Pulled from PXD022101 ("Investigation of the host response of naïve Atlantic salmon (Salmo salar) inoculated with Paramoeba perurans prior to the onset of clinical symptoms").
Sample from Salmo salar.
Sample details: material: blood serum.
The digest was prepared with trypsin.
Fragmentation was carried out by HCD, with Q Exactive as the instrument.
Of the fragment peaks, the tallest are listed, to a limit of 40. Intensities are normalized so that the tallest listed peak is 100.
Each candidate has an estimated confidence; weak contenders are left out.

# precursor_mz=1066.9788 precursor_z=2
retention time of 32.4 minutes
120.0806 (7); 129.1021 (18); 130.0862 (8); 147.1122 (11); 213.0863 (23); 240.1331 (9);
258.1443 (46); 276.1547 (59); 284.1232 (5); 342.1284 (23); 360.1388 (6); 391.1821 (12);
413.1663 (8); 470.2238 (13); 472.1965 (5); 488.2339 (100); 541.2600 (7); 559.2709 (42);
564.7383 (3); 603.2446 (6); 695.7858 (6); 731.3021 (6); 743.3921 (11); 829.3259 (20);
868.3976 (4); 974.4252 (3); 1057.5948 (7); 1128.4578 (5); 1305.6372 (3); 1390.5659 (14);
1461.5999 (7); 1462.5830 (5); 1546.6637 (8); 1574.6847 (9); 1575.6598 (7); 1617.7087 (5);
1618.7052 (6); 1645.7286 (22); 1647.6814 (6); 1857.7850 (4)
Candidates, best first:
1) ANPDRC(cam)DGIEFDAIAPDEK: firm, 99%
Mods: carbamidomethylation on C6
Molecular formula: C89H137N25O34S
Explained intensity: 86%
Bond coverage: 10 of 18
From protein: Hemopexin (hpxb, A0A1S3MVQ2)
Species: Salmo salar
Order not fixed by the main ion series: A1-D4, R5-D7, G8-E10, F11-D12
What each peak is:
120.0806 → imm F
129.1021 → y1-18
130.0862 → y1-17
147.1122 → y1
213.0863 → internal PD
258.1443 → y2-18
276.1547 → y2
284.1232 → internal APD
342.1284 → internal PDE
391.1821 → y3
413.1663 → internal APDE
470.2238 → y4-18
488.2339 → y4
541.2600 → y5-18
559.2709 → y5
564.7383 → b10^2
695.7858 → b12^2
731.3021 → b13^2
743.3921 → y7
829.3259 → b7
868.3976 → y15^2
1390.5659 → b12
1461.5999 → b13
1574.6847 → b14
1645.7286 → b15
1857.7850 → b17